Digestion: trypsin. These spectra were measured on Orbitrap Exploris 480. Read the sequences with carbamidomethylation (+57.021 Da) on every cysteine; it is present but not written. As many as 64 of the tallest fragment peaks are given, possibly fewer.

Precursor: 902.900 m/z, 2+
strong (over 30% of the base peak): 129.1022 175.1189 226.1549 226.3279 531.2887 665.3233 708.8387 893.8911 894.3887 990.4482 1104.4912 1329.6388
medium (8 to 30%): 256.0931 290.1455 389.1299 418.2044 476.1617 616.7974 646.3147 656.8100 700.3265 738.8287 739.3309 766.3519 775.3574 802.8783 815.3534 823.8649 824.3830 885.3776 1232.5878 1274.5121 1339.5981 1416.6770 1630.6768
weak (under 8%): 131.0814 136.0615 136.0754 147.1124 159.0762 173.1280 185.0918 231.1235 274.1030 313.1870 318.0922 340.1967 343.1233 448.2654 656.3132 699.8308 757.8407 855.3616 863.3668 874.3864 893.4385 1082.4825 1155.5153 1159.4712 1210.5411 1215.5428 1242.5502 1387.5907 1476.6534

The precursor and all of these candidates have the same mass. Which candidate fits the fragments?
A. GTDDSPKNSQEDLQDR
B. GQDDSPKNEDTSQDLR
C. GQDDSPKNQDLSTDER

(A)
How many b and y ions match? 25 for A, 5 for B and 3 for C.

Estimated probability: 99%
Fragment matches: 665.3233 y11²⁺, 1104.4912 y9, 990.4482 y8, 1329.6388 y11, 175.1189 y1, 226.1549 internal PK, 894.3887 precursor-NH3²⁺, 531.2887 y4, 893.8911 precursor-H2O²⁺, 708.8387 y12²⁺, 766.3519 y13²⁺, 1232.5878 y10, 646.3147 y5, 775.3574 y6, 476.1617 b5, 616.7974 y10²⁺, 656.8100 y11-NH3²⁺, 823.8649 y14²⁺, 815.3534 b8, 418.2044 y3, 1274.5121 b12, 290.1455 y2, 700.3265 y12-NH3²⁺, 256.0931 b3-H2O, 1416.6770 y12, 389.1299 b4, 1630.6768 b15, 159.0762 b2, 757.8407 y13-NH3²⁺, 656.3132 y11-H2O²⁺, 313.1870 internal SPK, 1387.5907 b13, 318.0922 internal DDS, 274.1030 b3, 131.0814 a2, 340.1967 internal PKN, 699.8308 y12-H2O²⁺, 874.3864 y15²⁺, 185.0918 internal SP